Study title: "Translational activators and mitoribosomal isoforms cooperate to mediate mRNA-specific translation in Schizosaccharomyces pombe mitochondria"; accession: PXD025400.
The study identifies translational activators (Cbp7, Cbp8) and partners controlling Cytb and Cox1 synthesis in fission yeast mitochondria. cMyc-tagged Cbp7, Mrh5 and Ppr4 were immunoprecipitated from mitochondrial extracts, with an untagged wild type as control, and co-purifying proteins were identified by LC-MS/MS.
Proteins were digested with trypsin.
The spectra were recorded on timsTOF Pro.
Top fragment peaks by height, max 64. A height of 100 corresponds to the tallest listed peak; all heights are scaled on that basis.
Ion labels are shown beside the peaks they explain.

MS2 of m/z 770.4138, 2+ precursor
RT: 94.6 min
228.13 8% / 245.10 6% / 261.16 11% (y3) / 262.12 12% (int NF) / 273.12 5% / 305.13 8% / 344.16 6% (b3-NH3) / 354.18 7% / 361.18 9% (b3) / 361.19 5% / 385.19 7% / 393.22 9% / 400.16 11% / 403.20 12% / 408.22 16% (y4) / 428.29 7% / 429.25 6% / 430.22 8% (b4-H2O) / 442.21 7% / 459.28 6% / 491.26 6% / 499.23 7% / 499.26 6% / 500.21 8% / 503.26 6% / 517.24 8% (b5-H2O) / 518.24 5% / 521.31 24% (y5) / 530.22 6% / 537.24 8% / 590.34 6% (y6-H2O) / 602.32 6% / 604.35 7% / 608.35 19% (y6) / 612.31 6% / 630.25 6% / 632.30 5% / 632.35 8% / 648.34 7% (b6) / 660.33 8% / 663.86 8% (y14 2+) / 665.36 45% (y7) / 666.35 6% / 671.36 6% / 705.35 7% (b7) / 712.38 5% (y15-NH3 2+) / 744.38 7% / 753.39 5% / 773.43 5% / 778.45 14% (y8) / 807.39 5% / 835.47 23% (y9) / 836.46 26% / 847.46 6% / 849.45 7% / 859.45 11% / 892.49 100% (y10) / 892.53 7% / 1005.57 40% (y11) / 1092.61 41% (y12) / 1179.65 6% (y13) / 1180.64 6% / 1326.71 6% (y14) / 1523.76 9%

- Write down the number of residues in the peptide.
  It has 16 residues.

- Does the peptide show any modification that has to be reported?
  No reportable modification.

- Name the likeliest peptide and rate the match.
  - VNFSSLGGLGSIFGGK | 99%

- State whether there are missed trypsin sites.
  None.

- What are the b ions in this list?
  b3, b6 and b7.

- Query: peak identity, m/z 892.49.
  m/z 892.49 represents y10, namely the last 10 residues (GGLGSIFGGK), charge 1+.